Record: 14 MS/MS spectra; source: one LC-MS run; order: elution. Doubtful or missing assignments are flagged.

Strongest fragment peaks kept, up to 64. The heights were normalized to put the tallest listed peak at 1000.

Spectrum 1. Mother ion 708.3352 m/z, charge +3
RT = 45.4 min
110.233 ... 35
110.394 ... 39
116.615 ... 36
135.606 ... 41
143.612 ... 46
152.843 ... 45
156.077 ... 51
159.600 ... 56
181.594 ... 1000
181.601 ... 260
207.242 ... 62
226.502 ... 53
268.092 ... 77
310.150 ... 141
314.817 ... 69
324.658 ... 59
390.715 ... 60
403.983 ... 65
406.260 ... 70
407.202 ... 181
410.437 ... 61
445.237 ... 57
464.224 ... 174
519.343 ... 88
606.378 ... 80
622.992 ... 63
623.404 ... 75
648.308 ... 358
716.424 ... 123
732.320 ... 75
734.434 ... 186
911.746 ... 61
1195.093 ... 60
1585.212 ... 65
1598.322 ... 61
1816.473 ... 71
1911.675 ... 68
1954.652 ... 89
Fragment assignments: y1 +H at 156.077, y3 +PG at 310.150, y4 +P at 407.202, y5 +G at 464.224, y7 +PS at 648.308, y7++ at 324.658, b1 +(tmtpro)-T at 406.260, b2 +L at 519.343, b3 +S at 606.378, b4 +Q at 734.434, b4-H2O at 716.424
Likeliest peptide: (tmtpro)-TLSQS(ph)SESGTLPSGPPGH
P(correct): 35%
Other possibilities: (tmtpro)-TLSQSS(ph)ESGTLPSGPPGH (confidence 30%); (tmtpro)-TLSQSSES(ph)GTLPSGPPGH (confidence 25%); (tmtpro)-TLSQSSESGT(ph)LPSGPPGH (confidence 10%)

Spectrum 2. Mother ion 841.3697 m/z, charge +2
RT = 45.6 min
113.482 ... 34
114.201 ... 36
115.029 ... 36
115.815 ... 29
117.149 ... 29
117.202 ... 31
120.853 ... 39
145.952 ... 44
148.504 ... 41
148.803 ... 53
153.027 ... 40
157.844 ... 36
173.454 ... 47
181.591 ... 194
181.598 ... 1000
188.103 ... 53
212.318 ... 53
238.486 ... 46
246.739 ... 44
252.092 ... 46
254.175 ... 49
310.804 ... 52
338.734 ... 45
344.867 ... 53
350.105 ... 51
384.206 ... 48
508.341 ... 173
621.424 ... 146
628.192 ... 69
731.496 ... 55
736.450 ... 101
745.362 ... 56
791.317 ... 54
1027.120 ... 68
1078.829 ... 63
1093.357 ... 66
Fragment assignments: y8 at 1093.357, b3 +(tmtpro)-RQF at 736.450
Likeliest peptide: (tmtpro)-RQFDS(ph)AWQEM
P(correct): 35%

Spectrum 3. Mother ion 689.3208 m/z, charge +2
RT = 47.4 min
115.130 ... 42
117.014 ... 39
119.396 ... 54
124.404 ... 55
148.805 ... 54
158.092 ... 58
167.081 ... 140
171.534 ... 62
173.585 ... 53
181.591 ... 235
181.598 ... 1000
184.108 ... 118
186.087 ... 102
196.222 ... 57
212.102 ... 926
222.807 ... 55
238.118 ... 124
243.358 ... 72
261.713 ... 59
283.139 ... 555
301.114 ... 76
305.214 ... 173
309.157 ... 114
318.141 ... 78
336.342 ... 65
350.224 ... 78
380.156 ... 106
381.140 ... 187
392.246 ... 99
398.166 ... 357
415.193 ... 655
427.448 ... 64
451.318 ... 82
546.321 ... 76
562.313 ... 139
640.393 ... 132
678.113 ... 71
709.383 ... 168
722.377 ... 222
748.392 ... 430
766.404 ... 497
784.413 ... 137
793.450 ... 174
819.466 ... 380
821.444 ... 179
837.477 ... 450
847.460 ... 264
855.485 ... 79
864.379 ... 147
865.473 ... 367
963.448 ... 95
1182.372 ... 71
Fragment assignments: y3 +NAN at 318.141, y4 +P at 415.193, b1 +(tmtpro)-S at 392.246, b5 at 864.379, b6 +V at 963.448, y2-H2O at 186.087, y3-NH3 at 301.114, y4-NH3 at 398.166, b3-H3PO4 at 562.313, b4-H3PO4 at 709.383, b5-H3PO4 at 766.404, b6-H3PO4 at 865.473, int(PNA) at 283.139, tag ion at 305.214
Likeliest peptide: (tmtpro)-STS(ph)FGVPNAN
P(correct): 65%
Other possibilities: (tmtpro)-ST(ph)SFGVPNAN (confidence 30%)

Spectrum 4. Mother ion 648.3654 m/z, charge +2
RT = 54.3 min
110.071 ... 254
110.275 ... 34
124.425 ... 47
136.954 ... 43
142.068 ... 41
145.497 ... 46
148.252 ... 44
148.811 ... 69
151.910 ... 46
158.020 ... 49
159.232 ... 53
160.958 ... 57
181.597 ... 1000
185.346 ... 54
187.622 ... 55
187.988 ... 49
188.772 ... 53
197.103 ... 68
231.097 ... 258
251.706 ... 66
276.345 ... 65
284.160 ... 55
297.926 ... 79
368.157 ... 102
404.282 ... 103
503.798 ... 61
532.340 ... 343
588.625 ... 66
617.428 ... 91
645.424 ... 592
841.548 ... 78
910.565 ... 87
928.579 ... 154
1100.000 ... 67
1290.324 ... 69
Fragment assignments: y2 +PD at 231.097, y3 +H at 368.157, b1 +(tmtpro)-V at 404.282, b2 +Q at 532.340, b3 +I at 645.424, b5 +PV at 841.548, b6 +S at 928.579, b6-H2O at 910.565, a3 at 617.428, int(PVS) at 284.160, H immonium at 110.071
Likeliest peptide: (tmtpro)-VQIPVSHPD
P(correct): 99%
Intensity explained: 48%

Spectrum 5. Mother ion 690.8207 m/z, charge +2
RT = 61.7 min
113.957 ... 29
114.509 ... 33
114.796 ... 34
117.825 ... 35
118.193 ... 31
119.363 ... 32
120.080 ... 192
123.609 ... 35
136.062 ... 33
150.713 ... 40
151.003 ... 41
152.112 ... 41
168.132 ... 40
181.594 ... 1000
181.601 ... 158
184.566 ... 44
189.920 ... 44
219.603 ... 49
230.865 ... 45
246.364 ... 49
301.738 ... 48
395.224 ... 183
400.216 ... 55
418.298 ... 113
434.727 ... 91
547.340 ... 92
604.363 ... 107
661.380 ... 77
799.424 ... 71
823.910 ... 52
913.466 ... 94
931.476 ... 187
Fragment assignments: b1 +(tmtpro)-I at 418.298, b2 +E at 547.340, b3 +G at 604.363, b4 +G at 661.380, b7-H3PO4 at 931.476, F immonium at 120.080
Likeliest peptide: (tmtpro)-IEGGSS(ph)NVFS
P(correct): 45%
Other possibilities: (tmtpro)-IEGGS(ph)SNVFS (confidence 40%); (tmtpro)-IEGGSSNVFS(ph) (confidence 10%)

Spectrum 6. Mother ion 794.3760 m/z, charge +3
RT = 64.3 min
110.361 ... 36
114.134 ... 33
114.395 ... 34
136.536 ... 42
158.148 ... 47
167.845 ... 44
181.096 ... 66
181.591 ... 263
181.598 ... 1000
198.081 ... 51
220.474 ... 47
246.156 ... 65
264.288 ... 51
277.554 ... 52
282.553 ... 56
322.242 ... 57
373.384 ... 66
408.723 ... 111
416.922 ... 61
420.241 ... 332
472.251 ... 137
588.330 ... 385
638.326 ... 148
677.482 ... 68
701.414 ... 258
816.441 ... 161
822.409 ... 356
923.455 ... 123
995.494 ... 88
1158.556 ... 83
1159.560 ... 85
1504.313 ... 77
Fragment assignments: y2 +AR at 246.156, y4 +PE at 472.251, b1 +(tmtpro)-D at 420.241, b3 +PA at 588.330, b4 +L at 701.414, b5 +D at 816.441, y6-H3PO4 at 638.326, y8-H3PO4 at 822.409, y9-H3PO4 at 923.455, b9-NH3 at 1158.556, b9-NH3 isotope at 1159.560
Likeliest peptide: (tmtpro)-DPALDTNGSLATPSPS(ph)PEAR picked at isotope +1
P(correct): 75%
Other possibilities: (tmtpro)-DPALDTNGSLATPS(ph)PSPEAR picked at isotope +1 (confidence 5%)

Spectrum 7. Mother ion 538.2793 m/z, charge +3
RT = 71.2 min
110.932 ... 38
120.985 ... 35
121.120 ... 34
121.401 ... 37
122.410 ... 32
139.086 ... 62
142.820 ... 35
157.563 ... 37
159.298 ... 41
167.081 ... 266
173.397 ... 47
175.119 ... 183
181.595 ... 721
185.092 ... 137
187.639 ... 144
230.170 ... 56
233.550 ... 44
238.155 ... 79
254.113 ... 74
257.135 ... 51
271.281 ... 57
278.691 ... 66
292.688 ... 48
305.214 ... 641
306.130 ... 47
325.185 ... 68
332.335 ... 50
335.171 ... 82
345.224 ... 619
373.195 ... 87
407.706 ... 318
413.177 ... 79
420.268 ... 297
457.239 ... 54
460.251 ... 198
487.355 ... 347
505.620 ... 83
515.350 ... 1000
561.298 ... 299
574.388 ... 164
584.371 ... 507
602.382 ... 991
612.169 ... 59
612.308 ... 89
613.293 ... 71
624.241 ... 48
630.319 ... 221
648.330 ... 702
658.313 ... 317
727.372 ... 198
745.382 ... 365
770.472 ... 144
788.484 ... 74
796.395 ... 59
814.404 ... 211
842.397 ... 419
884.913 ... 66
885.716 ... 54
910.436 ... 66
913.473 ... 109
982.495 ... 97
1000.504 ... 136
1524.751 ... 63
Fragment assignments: y1 +R at 175.119, y3 +GL at 345.224, y4 +D at 460.251, y5 +T at 561.298, y6 +S at 648.330, y7 +P at 745.382, y7++ at 373.195, b2 +(tmtpro)-PL at 515.350, b3 +S at 602.382, y6-H2O at 630.319, y7-H2O at 727.372, y8-H3PO4 at 814.404, y8-H3PO4++ at 407.706, y9-H3PO4 at 913.473, y9-H3PO4++ at 457.239, y10-H3PO4 at 1000.504, b3-H2O at 584.371, b5-H3PO4 at 770.472, a2 at 487.355, a3 at 574.388, prec-H3PO4+++ at 505.620, int(PS-H2O) at 167.081, int(PS) at 185.092, tag ion at 305.214
Likeliest peptide: (tmtpro)-PLSVS(ph)PSTDGLR
P(correct): 99%
Intensity explained: 67%

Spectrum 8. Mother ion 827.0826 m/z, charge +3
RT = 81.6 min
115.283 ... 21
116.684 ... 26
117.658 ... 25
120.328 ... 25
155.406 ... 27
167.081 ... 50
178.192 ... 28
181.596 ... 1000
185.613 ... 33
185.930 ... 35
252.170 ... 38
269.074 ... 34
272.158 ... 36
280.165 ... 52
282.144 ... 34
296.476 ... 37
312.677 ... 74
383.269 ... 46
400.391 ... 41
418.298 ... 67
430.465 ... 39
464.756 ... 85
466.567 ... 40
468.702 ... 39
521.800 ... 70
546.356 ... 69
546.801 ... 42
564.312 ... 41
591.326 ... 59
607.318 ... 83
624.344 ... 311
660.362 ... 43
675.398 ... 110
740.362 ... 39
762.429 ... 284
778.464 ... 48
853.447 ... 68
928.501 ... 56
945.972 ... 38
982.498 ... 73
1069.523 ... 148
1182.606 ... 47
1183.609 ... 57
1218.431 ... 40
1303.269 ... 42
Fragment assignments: y6 at 624.344, y6++ at 312.677, y8 +TQ at 853.447, y9 +E at 982.498, y10 +S at 1069.523, y11 +L at 1182.606, b1 +(tmtpro)-L at 418.298, b2 +Q at 546.356, b3 +E at 675.398, b4 +S at 762.429, y6-NH3 at 607.318, b6-H3PO4 at 928.501, int(LSA) at 272.158, int(PPS) at 282.144, y11 isotope at 1183.609
Likeliest peptide: (tmtpro)-LQESPS(ph)LSALSETQPPSPAR
P(correct): 90%
Other possibilities: (tmtpro)-LQESPSLS(ph)ALSETQPPSPAR (confidence 5%)
Intensity explained: 41%

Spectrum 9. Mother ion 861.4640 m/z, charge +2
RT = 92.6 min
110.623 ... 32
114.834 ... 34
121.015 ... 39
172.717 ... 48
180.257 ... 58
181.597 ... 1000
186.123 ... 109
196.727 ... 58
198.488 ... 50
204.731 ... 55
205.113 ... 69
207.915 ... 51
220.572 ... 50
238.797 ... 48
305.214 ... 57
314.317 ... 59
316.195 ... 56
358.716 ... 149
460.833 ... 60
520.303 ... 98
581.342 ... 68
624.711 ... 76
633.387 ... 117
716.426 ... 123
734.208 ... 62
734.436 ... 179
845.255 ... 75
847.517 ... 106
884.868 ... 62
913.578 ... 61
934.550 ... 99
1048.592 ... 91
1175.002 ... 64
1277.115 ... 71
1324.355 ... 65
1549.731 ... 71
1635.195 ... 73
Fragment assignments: b2 +(tmtpro)-SQ at 520.303, b3 +L at 633.387, b4 +T at 734.436, b5 +I at 847.517, b6 +S at 934.550, b7 +N at 1048.592, b4-H2O at 716.426, tag ion at 305.214
Likeliest peptide: (tmtpro)-SQLTISNLDVNVD
P(correct): 99%
Intensity explained: 24%

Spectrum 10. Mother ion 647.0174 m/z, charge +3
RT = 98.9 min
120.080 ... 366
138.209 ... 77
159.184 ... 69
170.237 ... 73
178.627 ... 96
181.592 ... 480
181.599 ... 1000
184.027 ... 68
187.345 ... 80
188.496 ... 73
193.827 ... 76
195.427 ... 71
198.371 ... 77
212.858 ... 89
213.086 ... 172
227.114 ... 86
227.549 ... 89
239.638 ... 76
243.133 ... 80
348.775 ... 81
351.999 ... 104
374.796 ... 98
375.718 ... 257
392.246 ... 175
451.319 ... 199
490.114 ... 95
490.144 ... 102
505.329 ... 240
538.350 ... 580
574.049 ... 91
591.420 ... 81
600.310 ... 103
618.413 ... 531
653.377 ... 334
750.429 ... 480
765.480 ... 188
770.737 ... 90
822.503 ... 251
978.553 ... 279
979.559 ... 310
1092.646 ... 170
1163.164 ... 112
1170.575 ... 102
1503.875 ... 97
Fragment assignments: y1 +K(tmtpro) at 451.319, y2 +S at 538.350, y3 +D at 653.377, y4 +P at 750.429, y4++ at 375.718, b1 +(tmtpro)-S at 392.246, b2 +L at 505.329, b3 +L at 618.413, b4 +F at 765.480, b5 +G at 822.503, b7-H3PO4 at 978.553, int(PD) at 213.086, F immonium at 120.080, b7-H3PO4 isotope at 979.559
Likeliest peptide: (tmtpro)-SLLFGS(ph)SIPDSK(tmtpro)
P(correct): 55%
Other possibilities: (tmtpro)-SLLFGSS(ph)IPDSK(tmtpro) (confidence 40%)

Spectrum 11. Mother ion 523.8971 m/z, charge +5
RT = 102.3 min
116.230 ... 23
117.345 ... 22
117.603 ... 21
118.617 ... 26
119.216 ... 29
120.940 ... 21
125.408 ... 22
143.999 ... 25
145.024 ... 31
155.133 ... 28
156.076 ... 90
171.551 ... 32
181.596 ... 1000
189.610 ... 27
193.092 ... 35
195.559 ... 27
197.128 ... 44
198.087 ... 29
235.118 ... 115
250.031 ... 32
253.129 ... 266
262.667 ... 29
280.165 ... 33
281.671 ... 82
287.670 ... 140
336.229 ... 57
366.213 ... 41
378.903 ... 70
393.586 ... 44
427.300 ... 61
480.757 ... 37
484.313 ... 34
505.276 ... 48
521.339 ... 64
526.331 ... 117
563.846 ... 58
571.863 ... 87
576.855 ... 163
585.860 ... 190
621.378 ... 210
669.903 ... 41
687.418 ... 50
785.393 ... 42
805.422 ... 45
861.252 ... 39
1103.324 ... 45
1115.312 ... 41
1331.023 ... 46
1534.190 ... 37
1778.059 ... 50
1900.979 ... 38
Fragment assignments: y1 +H at 156.076, y2 +P at 253.129, y3 +I at 366.213, y5++ +PV at 281.671, b3++ +(tmtpro)-RPI at 336.229, b8++ at 585.860, b9++ +A at 621.378, b10++ +P at 669.903, y2-H2O at 235.118, b7-H2O++ at 526.331, b8-H2O++ at 576.855
Likeliest peptide: (tmtpro)-RPIPISTTAPPIQS(ph)PLPVIPH
P(correct): 90%
Intensity explained: 34%

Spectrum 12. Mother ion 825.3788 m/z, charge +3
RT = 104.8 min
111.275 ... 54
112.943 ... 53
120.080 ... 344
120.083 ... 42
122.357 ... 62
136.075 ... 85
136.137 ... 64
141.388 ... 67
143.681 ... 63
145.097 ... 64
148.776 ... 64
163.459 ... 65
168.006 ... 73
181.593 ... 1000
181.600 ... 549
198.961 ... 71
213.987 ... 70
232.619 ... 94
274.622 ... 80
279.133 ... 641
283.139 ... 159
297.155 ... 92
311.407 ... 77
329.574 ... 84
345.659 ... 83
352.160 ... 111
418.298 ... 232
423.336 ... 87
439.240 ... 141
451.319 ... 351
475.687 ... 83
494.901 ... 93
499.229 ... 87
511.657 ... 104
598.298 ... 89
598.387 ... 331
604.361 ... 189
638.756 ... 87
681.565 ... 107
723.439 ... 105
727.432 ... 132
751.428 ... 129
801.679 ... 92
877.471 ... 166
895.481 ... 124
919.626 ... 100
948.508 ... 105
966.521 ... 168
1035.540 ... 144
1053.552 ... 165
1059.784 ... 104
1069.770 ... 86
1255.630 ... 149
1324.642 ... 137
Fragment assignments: y2 +PY at 279.133, b1 +(tmtpro)-L at 418.298, b3 +AD at 604.361, b4 +F at 751.428, b6 +GS at 895.481, b7 +A at 966.521, b8 +S at 1053.552, b10 +MA at 1255.630, b6-H2O at 877.471, b7-H2O at 948.508, b8-H2O at 1035.540, b11-H3PO4 at 1324.642, a4 at 723.439, int(PAN) at 283.139, F immonium at 120.080, Y immonium at 136.075
Likeliest peptide: (tmtpro)-LADFGSASMAS(ph)PANSFVGTPY
P(correct): 60%
Other possibilities: (tmtpro)-LADFGSASMASPANSFVGT(ph)PY (confidence 15%); (tmtpro)-LADFGSASMASPANS(ph)FVGTPY (confidence 10%)

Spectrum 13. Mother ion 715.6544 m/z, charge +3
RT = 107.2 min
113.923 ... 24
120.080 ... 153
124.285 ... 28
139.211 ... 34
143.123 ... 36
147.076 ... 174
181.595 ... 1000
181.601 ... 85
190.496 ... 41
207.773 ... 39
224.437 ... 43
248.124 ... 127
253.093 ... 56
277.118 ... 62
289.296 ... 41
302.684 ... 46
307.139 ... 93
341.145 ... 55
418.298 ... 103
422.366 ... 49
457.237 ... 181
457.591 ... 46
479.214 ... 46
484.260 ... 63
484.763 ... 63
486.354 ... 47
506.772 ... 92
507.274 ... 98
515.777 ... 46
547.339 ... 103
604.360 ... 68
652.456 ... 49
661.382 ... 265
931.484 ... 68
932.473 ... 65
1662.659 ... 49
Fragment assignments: y1 +Q at 147.076, y2 +T at 248.124, b1 +(tmtpro)-I at 418.298, b2 +E at 547.339, b3 +G at 604.360, b4 +G at 661.382, b7-H3PO4 at 931.484, F immonium at 120.080
Likeliest peptide: (tmtpro)-IEGGSS(ph)NVFSMFEQTQ
P(correct): 50%
Other possibilities: (tmtpro)-IEGGS(ph)SNVFSMFEQTQ (confidence 35%)

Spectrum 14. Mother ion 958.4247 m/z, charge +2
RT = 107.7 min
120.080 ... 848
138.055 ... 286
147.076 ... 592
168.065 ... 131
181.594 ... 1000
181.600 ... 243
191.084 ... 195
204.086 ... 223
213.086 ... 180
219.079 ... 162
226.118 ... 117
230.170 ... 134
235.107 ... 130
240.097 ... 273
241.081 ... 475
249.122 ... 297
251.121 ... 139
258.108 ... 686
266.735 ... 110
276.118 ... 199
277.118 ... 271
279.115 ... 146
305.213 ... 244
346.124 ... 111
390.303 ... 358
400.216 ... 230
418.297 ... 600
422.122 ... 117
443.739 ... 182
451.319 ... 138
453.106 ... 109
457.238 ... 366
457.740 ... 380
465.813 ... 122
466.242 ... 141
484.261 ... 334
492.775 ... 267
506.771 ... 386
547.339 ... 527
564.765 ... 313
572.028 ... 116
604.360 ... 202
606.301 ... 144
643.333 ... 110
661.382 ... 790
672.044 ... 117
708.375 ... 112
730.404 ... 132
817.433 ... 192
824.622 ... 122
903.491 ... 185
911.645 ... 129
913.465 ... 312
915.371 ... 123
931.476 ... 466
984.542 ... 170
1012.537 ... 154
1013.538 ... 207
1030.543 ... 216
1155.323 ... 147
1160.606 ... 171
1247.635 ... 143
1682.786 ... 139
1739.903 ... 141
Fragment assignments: y1 +Q at 147.076, y2 +E at 276.118, b1 +(tmtpro)-I at 418.297, b2 +E at 547.339, b3 +G at 604.360, b4 +G at 661.382, y2-H2O at 258.108, b5-H3PO4 at 730.404, b6-H3PO4 at 817.433, b7-H3PO4 at 931.476, b8-H3PO4 at 1030.543, a1 at 390.303, F immonium at 120.080, tag ion at 305.213
Likeliest peptide: (tmtpro)-IEGGS(ph)SNVFSMFEQ
P(correct): 60%
Other possibilities: (tmtpro)-IEGGSS(ph)NVFSMFEQ (confidence 35%)

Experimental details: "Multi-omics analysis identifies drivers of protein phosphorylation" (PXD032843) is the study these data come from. Source species: Mus musculus. Urea lysis, reduction/alkylation, Lys-C/trypsin digestion, TMT16plex (heart, kidney) or TMT11plex (liver) labelling with pooled reference channel, Fe-NTA phosphopeptide enrichment; nanoLC on Orbitrap Eclipse/Lumos, SPS-MS3, FAIMS. Recorded for this sample: strain: Collaborative Cross strains (mixed in multiplex); material: heart; treatment: fasted 6 hours; extract: Fe-NTA phosphopeptide enrichment; multiplexed samples: male and female mice of 58 Collaborative Cross strains plus pooled reference. Digested with trypsin. Peptide fragmentation: HCD.